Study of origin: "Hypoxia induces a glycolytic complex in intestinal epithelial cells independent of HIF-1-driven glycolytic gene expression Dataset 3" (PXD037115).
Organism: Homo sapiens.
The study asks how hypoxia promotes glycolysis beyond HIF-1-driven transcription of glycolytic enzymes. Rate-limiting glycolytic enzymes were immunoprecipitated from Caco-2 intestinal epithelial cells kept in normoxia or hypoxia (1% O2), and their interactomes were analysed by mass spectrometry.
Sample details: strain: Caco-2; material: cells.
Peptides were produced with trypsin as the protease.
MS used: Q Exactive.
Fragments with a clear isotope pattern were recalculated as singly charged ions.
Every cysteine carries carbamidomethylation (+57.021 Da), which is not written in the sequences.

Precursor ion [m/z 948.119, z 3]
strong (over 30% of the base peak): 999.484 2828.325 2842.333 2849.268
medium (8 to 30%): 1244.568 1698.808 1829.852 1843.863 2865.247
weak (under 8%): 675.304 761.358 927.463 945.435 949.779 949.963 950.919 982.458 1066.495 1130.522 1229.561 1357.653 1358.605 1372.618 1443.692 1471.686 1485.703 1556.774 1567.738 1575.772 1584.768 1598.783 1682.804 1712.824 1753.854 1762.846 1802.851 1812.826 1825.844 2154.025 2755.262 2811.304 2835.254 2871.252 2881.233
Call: unidentified
Observed mass: 2841.335 Da